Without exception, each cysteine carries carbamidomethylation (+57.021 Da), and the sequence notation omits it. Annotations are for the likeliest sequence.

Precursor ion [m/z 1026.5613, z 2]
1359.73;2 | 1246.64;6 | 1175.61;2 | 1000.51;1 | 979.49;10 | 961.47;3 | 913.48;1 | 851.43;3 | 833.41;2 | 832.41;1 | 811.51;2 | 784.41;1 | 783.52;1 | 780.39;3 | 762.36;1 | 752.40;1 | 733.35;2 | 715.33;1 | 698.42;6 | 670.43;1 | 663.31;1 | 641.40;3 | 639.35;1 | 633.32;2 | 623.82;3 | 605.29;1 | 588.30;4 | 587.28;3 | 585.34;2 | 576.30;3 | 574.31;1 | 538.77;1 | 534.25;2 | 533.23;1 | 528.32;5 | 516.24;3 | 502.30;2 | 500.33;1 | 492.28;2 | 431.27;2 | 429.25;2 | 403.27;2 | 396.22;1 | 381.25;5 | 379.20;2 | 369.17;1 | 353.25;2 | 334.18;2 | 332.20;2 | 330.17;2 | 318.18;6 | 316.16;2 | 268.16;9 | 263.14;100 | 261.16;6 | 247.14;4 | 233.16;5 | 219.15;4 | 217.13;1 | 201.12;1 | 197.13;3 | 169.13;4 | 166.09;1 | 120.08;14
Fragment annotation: 166.09 is y1 | 263.14 is y2 | 247.14 is b2 | 334.18 is b3 | 576.30 is b5 | 633.32 is b6 | 780.39 is b7 | 851.43 is b8 | 979.49 is b9 | 1175.61 is b11 | 1246.64 is b12 | 1359.73 is b13 | 316.16 is b3-H2O | 429.25 is b4-H2O | 833.41 is b8-H2O | 961.47 is b9-H2O | 219.15 is a2 | 752.40 is a7 | 169.13 is internal-PV-CO | 197.13 is internal-PV | 201.12 is internal-SL | 233.16 is internal-IF-CO | 261.16 is internal-IF | 268.16 is internal-PVA | 318.18 is internal-FLG | 330.17 is internal-SLE | 332.20 is internal-AIF | 381.25 is internal-PVAI | 396.22 is internal-AQPV | 431.27 is internal-VAIF | 528.32 is internal-PVAIF | 641.40 is internal-PVAIFL | 120.08 is imm(F)
Possible identities:
1) FVSLEGFAQPVAIFLGIPF	very strong
Theoretical neutral mass: 2051.1132 Da; Cleavages seen: 12 of 18; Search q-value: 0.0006; Protein: Liver carboxylesterase 1 (CES1, P23141); Organism: Homo sapiens; Specificity: one end was not made by the enzyme

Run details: Organism(s): Homo sapiens. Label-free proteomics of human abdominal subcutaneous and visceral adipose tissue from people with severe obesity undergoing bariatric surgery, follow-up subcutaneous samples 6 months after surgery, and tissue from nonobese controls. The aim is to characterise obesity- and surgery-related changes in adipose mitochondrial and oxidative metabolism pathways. Recorded for this sample: material: subcutaneous abdominal adipose tissue; clinical group: morbid obesity; time: baseline (at surgery). The proteins had been digested by trypsin. Fragmentation: HCD; instrument: Q Exactive HF.